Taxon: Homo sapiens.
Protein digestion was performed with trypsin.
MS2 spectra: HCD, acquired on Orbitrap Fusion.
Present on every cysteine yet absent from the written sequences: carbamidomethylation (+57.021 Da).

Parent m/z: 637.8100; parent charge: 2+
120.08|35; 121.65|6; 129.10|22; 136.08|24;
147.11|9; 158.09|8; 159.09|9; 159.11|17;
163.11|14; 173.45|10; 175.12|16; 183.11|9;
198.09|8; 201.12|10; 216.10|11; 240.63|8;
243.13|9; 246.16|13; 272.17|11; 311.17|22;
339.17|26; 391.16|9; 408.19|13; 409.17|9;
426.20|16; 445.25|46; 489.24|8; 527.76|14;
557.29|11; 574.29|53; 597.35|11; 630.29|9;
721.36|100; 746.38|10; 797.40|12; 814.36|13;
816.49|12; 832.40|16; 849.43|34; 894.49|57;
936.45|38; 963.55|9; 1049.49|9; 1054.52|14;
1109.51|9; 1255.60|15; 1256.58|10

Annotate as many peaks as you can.
175.12 y1, 246.16 y2, 445.25 y4, 574.29 y5, 721.36 y6, 849.43 y7, 936.45 y8, 339.17 b3, 426.20 b4, 158.09 y1-NH3, 832.40 y7-NH3, 408.19 b4-H2O, 409.17 b4-NH3, 198.09 a2, 311.17 a3, 183.11 LS-H2O internal, 201.12 LS internal, 216.10 SQ internal, 120.08 imm F

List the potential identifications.
- (-17.03)-QNLSQFEAQAR 0.99